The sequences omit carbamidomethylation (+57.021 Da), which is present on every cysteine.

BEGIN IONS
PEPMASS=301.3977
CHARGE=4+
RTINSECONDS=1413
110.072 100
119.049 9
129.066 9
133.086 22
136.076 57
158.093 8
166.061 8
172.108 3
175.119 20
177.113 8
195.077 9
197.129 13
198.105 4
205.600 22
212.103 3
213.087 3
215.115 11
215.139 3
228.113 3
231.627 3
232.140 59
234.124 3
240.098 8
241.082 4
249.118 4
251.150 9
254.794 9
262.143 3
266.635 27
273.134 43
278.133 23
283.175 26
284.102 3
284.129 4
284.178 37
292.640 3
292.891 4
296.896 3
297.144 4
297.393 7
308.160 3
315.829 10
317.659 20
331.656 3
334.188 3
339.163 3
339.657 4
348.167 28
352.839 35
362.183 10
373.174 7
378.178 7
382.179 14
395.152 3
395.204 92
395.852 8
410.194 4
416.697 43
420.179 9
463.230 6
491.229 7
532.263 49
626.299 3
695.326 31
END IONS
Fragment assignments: 110.07: immonium H; 136.08: immonium Y; 158.09: y(1)-NH3; 175.12: y(1); 198.11: y(3)++; 215.12: y(2)-NH3; 232.14: y(2); 240.10: b(2)-H2O; 241.08: b(2)-NH3; 251.15: int(IH); 266.64: y(4)++; 278.13: y(6)+++; 296.90: precursor-H2O++++; 297.14: precursor-NH3++++; 315.83: y(7)+++; 339.66: y(5)-NH3++; 348.17: y(5)++; 378.18: y(3)-NH3; 395.20: y(3); 416.70: y(6)++; 491.23: b(4)-NH3; 532.26: y(4); 695.33: y(5)
Call: QEIHYHYGR 99%
PTMs: none
Calculated monoisotopic mass: 1201.5629 Da
Intensity explained: 61%
Taxon: Homo sapiens
Precursor neutral mass: 1201.562 Da
Order not shown by the fragments: Q1-E2

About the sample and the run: Species sampled: Homo sapiens. enzyme=trypsin. Fragmentation mode: HCD.